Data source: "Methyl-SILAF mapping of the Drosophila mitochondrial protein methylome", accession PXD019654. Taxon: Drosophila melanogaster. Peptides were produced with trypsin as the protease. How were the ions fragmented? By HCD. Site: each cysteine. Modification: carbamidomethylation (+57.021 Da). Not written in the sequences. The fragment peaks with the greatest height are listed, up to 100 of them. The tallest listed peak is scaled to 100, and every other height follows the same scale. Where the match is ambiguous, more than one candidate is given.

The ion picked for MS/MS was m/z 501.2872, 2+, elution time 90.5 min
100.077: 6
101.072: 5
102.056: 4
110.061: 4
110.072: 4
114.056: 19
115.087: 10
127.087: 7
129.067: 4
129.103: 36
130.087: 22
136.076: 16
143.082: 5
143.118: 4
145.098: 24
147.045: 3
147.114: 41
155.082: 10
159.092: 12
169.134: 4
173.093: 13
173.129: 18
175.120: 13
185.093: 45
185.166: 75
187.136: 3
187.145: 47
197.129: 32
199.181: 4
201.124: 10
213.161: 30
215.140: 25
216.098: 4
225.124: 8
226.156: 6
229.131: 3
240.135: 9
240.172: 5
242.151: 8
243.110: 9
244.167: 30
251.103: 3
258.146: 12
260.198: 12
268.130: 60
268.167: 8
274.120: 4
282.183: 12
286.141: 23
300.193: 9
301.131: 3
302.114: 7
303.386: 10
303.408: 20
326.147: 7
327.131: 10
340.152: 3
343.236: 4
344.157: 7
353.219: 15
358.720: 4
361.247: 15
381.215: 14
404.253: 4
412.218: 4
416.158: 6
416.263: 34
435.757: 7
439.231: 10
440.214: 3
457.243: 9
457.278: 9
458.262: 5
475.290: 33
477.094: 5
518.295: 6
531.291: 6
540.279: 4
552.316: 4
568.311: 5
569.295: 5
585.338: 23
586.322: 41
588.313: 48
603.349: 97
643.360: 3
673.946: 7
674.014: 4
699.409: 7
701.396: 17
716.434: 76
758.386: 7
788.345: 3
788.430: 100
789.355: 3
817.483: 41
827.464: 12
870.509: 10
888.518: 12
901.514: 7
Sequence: [+42.0106]-AATIQNTLK - 99%
Modified residues: acetylation on the N-terminus | Formula: C43H76N12O15 | Bonds covered: 8 of 8 | Measured neutral mass: 1000.560 Da
Interpreted peaks:
| m/z | ion |
|---|---|
| 603.349 | y5 |
| 716.434 | y6 |
| 268.130 | b3-H2O |
| 187.145 | int. TI-CO |
| 185.093 | b2 |
| 817.483 | y7 |
| 586.322 | y5-NH3 |
| 147.114 | y1 |
| 129.103 | y1-H2O |
| 475.290 | y4 |
| 197.129 | int. TI-H2O |
| 215.140 | int. TI |
| 145.098 | int. AT-CO |
| 286.141 | b3 |
| 585.338 | y5-H2O |
| 130.087 | y1-NH3 |
| 114.056 | b1 |
| 361.247 | y3 |
| 381.215 | b4-H2O |
| 173.093 | int. AT |
| 260.198 | y2 |
| 888.518 | y8 |
| 258.146 | a3 |
| 870.509 | y8-H2O |
| 155.082 | int. AT-H2O |
| 457.243 | int. TIQN |
| 243.110 | int. QN |
| 457.278 | y4-H2O |
| 242.151 | int. IQ |
| 326.147 | int. QNT-H2O |
| 435.757 | y8-H2O++ |
| 344.157 | int. QNT |
| 699.409 | y6-NH3 |
| 101.072 | immonium Q |
| 458.262 | y4-NH3 |
| 216.098 | int. NT |
| 343.236 | y3-H2O |
| 358.720 | y6++ |